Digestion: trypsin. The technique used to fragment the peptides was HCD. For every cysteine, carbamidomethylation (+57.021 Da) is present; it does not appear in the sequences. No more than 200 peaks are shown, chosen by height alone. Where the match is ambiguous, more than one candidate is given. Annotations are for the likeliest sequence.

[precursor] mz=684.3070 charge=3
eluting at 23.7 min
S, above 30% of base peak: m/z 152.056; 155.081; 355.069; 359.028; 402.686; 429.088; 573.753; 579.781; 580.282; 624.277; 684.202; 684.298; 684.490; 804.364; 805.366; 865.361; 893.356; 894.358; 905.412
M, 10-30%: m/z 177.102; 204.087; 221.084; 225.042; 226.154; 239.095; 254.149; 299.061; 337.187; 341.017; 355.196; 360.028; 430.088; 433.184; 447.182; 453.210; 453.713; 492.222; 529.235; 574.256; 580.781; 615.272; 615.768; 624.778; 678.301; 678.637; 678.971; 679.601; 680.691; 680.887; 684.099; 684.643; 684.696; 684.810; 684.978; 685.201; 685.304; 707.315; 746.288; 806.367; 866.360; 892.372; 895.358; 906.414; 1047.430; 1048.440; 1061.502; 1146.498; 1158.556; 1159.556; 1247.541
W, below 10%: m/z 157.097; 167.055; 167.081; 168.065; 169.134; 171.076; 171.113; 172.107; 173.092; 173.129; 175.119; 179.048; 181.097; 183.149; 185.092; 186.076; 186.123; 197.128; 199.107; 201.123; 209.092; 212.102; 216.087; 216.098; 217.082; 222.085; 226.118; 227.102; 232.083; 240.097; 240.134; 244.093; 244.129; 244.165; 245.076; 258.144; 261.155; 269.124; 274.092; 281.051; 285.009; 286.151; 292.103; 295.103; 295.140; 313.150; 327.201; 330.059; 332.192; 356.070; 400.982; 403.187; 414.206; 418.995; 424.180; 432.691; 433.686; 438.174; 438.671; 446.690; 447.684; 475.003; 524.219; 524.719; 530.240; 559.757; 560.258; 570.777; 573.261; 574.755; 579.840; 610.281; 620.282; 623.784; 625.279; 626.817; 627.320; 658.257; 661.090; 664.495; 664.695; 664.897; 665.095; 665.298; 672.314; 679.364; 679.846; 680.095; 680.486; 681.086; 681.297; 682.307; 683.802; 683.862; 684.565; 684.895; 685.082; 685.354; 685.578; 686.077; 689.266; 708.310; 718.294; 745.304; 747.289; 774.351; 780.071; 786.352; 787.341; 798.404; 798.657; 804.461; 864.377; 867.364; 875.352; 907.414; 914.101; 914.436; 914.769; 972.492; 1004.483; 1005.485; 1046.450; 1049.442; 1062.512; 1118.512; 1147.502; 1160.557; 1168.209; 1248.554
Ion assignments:
y2 261.16
y3 332.19
y4 492.22
y5 620.28
y6 707.32
y7 804.36
y7(2+) 402.69
y8 905.41
y8(2+) 453.21
y9 1004.48
y10 1061.50
y11 1158.56
y11(2+) 579.78
b2 286.15
b3 414.21
b4 529.24
b5 689.27
b6 746.29
b7 893.36
b7(2+) 447.18
b9 1047.43
b9(2+) 524.22
b10 1146.50
b10(2+) 573.75
b11 1247.54
b11(2+) 624.28
y2-NH3 244.13
y7-H2O 786.35
y7-NH3 787.34
y11-H2O(2+) 570.78
b2-NH3 269.12
b7-H2O 875.35
b7-H2O(2+) 438.17
b7-NH3(2+) 438.67
b11-H2O(2+) 615.27
b11-NH3(2+) 615.77
a6 718.29
a7 865.36
parent-H2O(3+) 678.30
internal PG 155.08
internal GV 157.10
internal PS-H2O 167.08
internal TP-CO 171.11
internal VT-CO 173.13
internal TP-H2O 181.10
internal PS 185.09
internal TP 199.11
internal VT 201.12
internal SQ 216.10
internal GVT-H2O 240.13
internal QN[Deamidated] 244.09
internal PGV 254.15
internal GVT 258.14
internal PSQ-H2O 295.14
internal PSQ 313.15
internal PGVT 355.20
internal PSQCAN 658.26
y7(2+)+i 403.19
b7(2+)+i 447.68
y8(2+)+i 453.71
b9(2+)+i 524.72
b4+i 530.24
b10(2+)+i 574.26
b10(2+)+2i 574.76
y11(2+)+i 580.28
y11(2+)+2i 580.78
b11(2+)+i 624.78
b11(2+)+2i 625.28
parent-H2O(3+)+i 678.64
parent-H2O(3+)+2i 678.97
b6+i 747.29
y7+i 805.37
y7+2i 806.37
a7+i 866.36
a7+2i 867.36
b7+i 894.36
b7+2i 895.36
y8+i 906.41
y8+2i 907.41
y9+i 1005.49
b9+i 1048.44
b9+2i 1049.44
y10+i 1062.51
b10+i 1147.50
y11+i 1159.56
y11+2i 1160.56
b11+i 1248.55
First choice: ERQN[Deamidated]CGFPGVTPSQCANK [good, 90%] or ERQ[Deamidated]NCGFPGVTPSQCANK [speculative, 5%]
Localization is not certain.
Chemical formula: C83H131N27O30S2
Explained intensity: 54%
Bond coverage: 15 of 17
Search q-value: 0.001